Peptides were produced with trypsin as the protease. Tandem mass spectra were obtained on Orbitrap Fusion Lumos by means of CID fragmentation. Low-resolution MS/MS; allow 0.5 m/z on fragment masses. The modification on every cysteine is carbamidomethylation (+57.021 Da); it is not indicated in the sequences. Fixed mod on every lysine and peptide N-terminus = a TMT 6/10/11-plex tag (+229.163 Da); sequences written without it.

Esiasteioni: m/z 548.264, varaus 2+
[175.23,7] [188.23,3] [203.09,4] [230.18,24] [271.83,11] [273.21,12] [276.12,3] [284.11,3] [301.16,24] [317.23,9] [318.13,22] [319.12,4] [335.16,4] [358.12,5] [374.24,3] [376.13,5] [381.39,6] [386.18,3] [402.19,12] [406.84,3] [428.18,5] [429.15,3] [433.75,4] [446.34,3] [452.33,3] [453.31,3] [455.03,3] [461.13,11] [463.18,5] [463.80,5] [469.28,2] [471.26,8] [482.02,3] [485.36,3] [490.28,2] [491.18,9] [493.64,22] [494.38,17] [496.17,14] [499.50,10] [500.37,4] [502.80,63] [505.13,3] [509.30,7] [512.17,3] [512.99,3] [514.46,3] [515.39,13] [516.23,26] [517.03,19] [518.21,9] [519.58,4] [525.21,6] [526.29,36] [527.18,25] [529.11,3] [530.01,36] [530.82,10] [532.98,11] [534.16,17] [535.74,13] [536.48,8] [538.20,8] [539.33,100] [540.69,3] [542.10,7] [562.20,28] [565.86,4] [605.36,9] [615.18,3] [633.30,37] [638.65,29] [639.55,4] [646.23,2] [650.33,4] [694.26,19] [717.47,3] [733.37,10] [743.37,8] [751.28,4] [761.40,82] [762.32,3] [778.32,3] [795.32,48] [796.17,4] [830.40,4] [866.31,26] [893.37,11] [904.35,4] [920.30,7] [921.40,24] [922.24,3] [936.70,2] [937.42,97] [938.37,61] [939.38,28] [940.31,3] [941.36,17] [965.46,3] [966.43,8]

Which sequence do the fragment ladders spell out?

A neutral mass of 1094.513 Da follows from the precursor at m/z 548.264 with charge 2+.

We read the y series from the C-terminus, starting from water plus a proton (19.018):
y1 175.23: +156.21 = R
y2 335.16: +159.93 = C(+57.02)
y3 463.18: +128.02 = Q
y4 534.16: +70.98 = A
y5 694.26: +160.10 = C(+57.02)
y6 795.32: +101.06 = T
Remainder from the last y ion to MH+: 300.20 = A with the terminal +229.16

Reading from the N-terminal end, the b series starts at a proton (1.007):
b1 301.16: +300.15 = A with the terminal +229.16
b2 402.19: +101.03 = T
b3 562.20: +160.01 = C(+57.02)
b4 633.30: +71.10 = A
b5 761.40: +128.10 = Q
b6 921.40: +160.00 = C(+57.02)
Last b ion to whole peptide (MH+, less water): 156.11 = R

Calculated mass 1094.516 Da; matched peptide ATCAQCR.

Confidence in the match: 99%
Annotation: [(175.23, "y1"), (335.16, "y2"), (463.18, "y3"), (534.16, "y4"), (694.26, "y5"), (795.32, "y6"), (301.16, "b1"), (402.19, "b2"), (562.20, "b3"), (633.30, "b4"), (761.40, "b5"), (921.40, "b6"), (318.13, "y2-NH3"), (516.23, "y4-H2O"), (778.32, "y6-NH3"), (743.37, "b5-H2O"), (904.35, "b6-NH3"), (273.21, "a1"), (374.24, "a2"), (605.36, "a4"), (733.37, "a5"), (893.37, "a6"), (539.33, "precursor-H2O^2"), (762.32, "b5 iso1"), (796.17, "y6 iso1"), (922.24, "b6 iso1")]